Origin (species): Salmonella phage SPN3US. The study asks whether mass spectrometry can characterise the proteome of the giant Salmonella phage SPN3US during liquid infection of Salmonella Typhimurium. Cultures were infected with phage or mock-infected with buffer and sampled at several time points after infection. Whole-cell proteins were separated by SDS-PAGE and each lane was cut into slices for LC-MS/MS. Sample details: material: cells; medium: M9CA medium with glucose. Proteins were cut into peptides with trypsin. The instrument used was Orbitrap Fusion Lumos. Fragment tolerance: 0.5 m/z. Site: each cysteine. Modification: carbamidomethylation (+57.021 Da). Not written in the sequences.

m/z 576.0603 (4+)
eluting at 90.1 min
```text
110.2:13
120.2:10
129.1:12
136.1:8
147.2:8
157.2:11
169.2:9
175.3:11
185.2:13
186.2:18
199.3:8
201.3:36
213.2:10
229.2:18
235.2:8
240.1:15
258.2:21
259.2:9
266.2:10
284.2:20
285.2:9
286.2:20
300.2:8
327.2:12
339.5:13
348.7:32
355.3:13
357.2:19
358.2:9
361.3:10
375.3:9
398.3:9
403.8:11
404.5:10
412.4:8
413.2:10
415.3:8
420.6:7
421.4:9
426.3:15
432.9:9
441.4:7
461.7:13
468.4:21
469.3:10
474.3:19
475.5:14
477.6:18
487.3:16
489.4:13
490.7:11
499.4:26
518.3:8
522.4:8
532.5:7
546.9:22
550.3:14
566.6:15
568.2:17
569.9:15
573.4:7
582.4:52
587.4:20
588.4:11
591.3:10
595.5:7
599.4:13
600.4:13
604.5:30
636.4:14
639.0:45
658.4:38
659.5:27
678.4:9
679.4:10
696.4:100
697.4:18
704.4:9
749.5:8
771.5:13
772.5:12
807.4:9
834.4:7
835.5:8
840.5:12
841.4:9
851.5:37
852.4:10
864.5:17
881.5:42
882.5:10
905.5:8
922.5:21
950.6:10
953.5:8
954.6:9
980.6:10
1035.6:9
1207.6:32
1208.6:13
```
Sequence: [Carbamyl]-TNVPHIFAIGDIVGQPMLAHK 85%; alternatively another sequence or form 15%
Elemental formula: C104H165N29O28S; Precursor mass error: +0.9 ppm; Bond coverage: 8 of 20
Fragment matches: imm(H) = 110.2, imm(F) = 120.2, y1-H2O = 129.1, y1 = 147.2, y2-H2O = 266.2, y2 = 284.2, y5 2+ = 300.2, y6 2+ = 348.7, y3 = 355.3, y8 2+ = 441.4, y4 = 468.4, y5-NH3 = 582.4, y5 = 599.4, y6-NH3 = 679.4, y6 = 696.4, y6 isotope = 697.4, y7-NH3 = 807.4, b7-H2O = 834.4, b7-NH3 = 835.5, y8-NH3 = 864.5, y8 = 881.5, y8 isotope = 882.5, b8-H2O = 905.5, y9 = 980.6